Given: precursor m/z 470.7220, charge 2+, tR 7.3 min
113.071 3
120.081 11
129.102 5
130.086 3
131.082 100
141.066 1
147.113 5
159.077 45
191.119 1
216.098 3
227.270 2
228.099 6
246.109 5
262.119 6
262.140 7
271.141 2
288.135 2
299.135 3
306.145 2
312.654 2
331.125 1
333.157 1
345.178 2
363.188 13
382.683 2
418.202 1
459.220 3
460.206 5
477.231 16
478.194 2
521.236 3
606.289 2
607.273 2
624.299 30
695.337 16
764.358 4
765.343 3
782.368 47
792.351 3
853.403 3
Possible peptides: {"SASAFNTDK": 0.99}
PTMs: none; Formula: C39H61N11O16; Monoisotopic mass: 939.4298 Da; Precursor error: -0.3 ppm; Bonds covered: 8 of 8; Neutral mass: 939.429 Da; Stretches of unproven order: none
Fragment assignments: 120.081: imm(F); 129.102: y1-H2O; 130.086: y1-NH3; 131.082: a2; 141.066: b2-H2O; 147.113: y1; 159.077: b2; 216.098: int(NT); 228.099: b3-H2O; 246.109: b3; 262.119: int(FN); 262.140: y2; 288.135: int(SAF-H2O); 299.135: b4-H2O; 306.145: int(SAF); 312.654: y5++; 331.125: int(NTD); 333.157: int(AFN); 345.178: y3-H2O; 363.188: y3; 382.683: y7-H2O++; 418.202: y8-H2O++; 459.220: y4-H2O; 460.206: y4-NH3; 477.231: y4; 478.194: int(FNTD); 606.289: y5-H2O; 607.273: y5-NH3; 624.299: y5; 695.337: y6; 764.358: y7-H2O; 765.343: y7-NH3; 782.368: y7; 853.403: y8

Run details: The digesting enzyme was trypsin. Frag. method: HCD.